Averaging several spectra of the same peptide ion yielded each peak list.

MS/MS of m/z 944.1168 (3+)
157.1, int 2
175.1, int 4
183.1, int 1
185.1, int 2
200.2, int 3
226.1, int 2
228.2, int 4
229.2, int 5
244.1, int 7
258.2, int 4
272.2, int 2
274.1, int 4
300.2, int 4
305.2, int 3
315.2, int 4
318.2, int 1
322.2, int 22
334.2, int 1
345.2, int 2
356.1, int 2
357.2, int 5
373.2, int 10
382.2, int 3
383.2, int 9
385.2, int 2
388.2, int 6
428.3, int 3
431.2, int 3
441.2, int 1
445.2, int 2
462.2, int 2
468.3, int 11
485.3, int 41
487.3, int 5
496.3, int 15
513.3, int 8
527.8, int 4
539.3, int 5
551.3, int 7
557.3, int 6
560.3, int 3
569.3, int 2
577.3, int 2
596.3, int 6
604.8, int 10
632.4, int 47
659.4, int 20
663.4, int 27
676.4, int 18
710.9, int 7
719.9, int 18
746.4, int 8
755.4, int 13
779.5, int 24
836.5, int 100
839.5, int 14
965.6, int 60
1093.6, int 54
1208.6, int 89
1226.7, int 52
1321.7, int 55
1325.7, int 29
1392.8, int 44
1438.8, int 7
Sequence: QVGDLYYNTGDVLALDQEGFFYFR
Probability: 0.99
PTMs: none | Calculated monoisotopic mass: 2829.3286 Da | Matched intensity: 88% | Order not fixed by the main ion series: Q1-V2, G3-L5, N8-T9, G10-D11
Fragment assignments: {"y(1)-H2O": 157.1, "y(1)": 175.1, "a(2)": 200.2, "b(2)": 228.2, "y(2)-NH3": 305.2, "y(2)": 322.2, "b(4)-H2O": 382.2, "b(4)-NH3": 383.2, "y(3)-NH3": 468.3, "y(3)": 485.3, "b(5)-NH3": 496.3, "b(5)": 513.3, "b(9)^2": 527.8, "y(9)^2": 604.8, "y(4)": 632.4, "b(6)-NH3": 659.4, "b(12)^2": 663.4, "b(6)": 676.4, "b(13)-H2O^2": 710.9, "b(13)^2": 719.9, "b(14)-H2O^2": 746.4, "b(14)^2": 755.4, "y(5)": 779.5, "y(6)": 836.5, "b(7)": 839.5, "y(7)": 965.6, "y(8)": 1093.6, "y(9)": 1208.6, "b(11)": 1226.7, "y(10)": 1321.7, "b(12)": 1325.7, "y(11)": 1392.8, "b(13)": 1438.8}

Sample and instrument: The sample comes from Rattus norvegicus. Ion dissociation was performed by CID. Fragments were measured at unit resolution, so match them within 0.5 m/z.